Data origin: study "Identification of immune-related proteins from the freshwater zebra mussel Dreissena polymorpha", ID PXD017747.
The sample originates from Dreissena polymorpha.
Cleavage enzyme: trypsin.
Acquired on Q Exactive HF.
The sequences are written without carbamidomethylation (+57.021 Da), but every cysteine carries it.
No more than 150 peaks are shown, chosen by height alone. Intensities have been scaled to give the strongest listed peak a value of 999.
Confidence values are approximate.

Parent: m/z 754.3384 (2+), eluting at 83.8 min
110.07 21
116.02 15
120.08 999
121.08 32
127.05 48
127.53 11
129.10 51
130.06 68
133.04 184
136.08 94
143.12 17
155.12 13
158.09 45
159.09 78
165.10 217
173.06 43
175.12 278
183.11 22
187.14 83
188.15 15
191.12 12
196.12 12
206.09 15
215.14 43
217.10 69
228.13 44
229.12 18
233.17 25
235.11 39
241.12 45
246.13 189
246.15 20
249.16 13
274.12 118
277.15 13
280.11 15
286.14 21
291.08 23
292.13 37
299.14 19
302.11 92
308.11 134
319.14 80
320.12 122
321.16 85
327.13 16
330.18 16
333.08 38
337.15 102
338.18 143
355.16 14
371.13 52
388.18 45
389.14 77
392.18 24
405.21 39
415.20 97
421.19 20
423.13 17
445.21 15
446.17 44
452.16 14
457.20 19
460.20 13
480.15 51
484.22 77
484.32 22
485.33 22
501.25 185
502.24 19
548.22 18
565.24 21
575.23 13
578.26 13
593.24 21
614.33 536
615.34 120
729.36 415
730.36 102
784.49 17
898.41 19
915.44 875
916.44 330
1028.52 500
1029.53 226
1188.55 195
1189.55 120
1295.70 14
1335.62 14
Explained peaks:
* 120.08 = immonium F
* 121.08 = immonium F iso1
* 133.04 = immonium C(cam)
* 136.08 = immonium Y
* 158.09 = y1-NH3
* 159.09 = immonium W
* 173.06 = b2
* 175.12 = y1
* 229.12 = internal DL
* 246.13 = internal CL-CO
* 249.16 = internal LY-CO
* 274.12 = internal CL
* 277.15 = internal LY
* 280.11 = internal FC-CO
* 292.13 = a3
* 299.14 = internal YY-CO
* 302.11 = b3-H2O
* 308.11 = internal FC
* 320.12 = b3
* 321.16 = y2-NH3
* 327.13 = internal YY
* 338.18 = y2
* 392.18 = internal DLY
* 415.20 = internal LWD
* 421.19 = internal FCL
* 423.13 = internal DFC
* 452.16 = a4
* 460.20 = internal CLW
* 480.15 = b4
* 484.22 = y3-NH3
* 501.25 = y3
* 565.24 = a5
* 575.23 = b5-H2O
* 578.26 = internal WDLY
* 593.24 = b5
* 614.33 = y4
* 615.34 = y4 iso1
* 729.36 = y5
* 730.36 = y5 iso1
* 898.41 = y6-NH3
* 915.44 = y6
* 916.44 = y6 iso1
* 1028.52 = y7
* 1029.53 = y7 iso1
* 1188.55 = y8
* 1189.55 = y8 iso1
* 1335.62 = y9
Proposed sequence: GDFCLWDLYYR - 0.99
Mods: only the fixed ones; Error: +1.4 ppm; Share of listed intensity explained: 81%; Cleavages seen: 9 of 10; Protein: VWFD domain-containing protein (DPMN_105036, A0A9D4H8U5); Neutral mass: 1506.662 Da; Stretches of unproven order: G1-D2